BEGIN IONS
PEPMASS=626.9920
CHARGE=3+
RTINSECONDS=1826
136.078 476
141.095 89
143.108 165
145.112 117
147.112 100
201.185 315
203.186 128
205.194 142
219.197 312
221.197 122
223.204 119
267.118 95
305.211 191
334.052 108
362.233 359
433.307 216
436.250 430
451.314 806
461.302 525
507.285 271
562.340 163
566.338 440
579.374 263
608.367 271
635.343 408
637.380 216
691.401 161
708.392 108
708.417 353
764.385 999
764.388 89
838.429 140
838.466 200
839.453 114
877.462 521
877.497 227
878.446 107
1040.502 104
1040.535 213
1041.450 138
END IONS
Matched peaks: 451.314 is y1, 579.374 is y2, 708.417 is y3, 839.453 is y4, 436.250 is b1, 507.285 is b2, 635.343 is b3, 764.388 is b4, 877.462 is b5, 1040.535 is b6, 433.307 is y1-H2O, 562.340 is y2-NH3, 305.211 is tag ion
Proposed peptide: [iTRAQ8plex]-MAQELYMEQK[iTRAQ8plex]
Confidence in the match: 0.90
Formula: C68[13C]14H135N19[15N]2O24S2
Matched intensity: 39%
Bonds covered: 9 of 9
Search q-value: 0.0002
Precursor neutral mass: 1877.954 Da
Order taken from the database: none

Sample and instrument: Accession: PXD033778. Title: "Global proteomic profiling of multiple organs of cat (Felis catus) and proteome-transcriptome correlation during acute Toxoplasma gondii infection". Taxon: Felis catus. Experimental condition: time: 7 days post-infection. The proteins were cleaved with trypsin. Source instrument: TripleTOF 5600.